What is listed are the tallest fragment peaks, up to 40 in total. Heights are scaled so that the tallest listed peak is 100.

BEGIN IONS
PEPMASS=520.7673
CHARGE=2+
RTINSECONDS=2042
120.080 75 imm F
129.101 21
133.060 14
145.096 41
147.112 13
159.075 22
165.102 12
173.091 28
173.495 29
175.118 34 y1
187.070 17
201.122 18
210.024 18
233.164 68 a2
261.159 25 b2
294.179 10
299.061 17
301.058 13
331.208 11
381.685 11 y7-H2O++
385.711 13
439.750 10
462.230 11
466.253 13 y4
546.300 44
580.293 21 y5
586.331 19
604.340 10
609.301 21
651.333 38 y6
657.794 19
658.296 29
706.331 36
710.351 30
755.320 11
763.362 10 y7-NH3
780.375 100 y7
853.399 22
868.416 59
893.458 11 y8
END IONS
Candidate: FLEANGPHR
Reliability: confident
Modified residues: none; Monoisotopic mass: 1039.5199 Da; Precursor mass error: +0.1 ppm; Intensity explained: 40%; Bonds covered: 6 of 8; Source protein: Z-DNA-binding protein 1 (Zbp1, Q9QY24); Species: Mus musculus

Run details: The sample is from Mus musculus. The sample was digested using trypsin. Instrument used: Orbitrap Fusion Lumos. Fragmentation used: HCD.